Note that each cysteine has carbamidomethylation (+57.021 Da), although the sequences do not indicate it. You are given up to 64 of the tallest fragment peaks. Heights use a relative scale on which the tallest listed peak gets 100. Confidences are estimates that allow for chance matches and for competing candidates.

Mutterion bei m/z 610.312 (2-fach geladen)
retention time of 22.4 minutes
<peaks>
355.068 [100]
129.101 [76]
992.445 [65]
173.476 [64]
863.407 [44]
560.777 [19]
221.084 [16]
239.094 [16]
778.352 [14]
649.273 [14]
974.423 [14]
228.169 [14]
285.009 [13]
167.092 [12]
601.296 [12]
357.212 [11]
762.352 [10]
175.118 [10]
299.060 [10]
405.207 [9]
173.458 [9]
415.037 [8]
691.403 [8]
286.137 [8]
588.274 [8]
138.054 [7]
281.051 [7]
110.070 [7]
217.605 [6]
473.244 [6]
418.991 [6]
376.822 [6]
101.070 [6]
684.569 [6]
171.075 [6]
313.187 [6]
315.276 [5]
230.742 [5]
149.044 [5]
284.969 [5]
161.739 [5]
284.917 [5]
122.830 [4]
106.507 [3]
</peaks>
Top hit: VKETLEDTER (secure, 99%)
Modifications: none | Chemical formula: C50H86N14O21 | Monoisotopic mass: 1218.6092 Da | Cleavages seen: 7 of 9 | Residues whose order the peaks leave open: E6-D7, T8-E9
Fragment assignments: y1+ at 175.12; b2+ at 228.17; b3+ at 357.21; y3+ at 405.21; y9++ at 560.78; p-H2O++ at 601.30; y5+ at 649.27; y6+ at 762.35; y7+ at 863.41; y8-H2O+ at 974.42; y8+ at 992.45

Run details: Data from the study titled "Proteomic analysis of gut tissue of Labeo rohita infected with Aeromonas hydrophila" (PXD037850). The sample is from Labeo rohita. Conditions of this sample: material: intestine tissue; treatment: vehicle (PBS injection); time: 48 hours post infection. Proteins were cut into peptides with trypsin. Spectra were acquired by HCD fragmentation; the instrument was Orbitrap Fusion.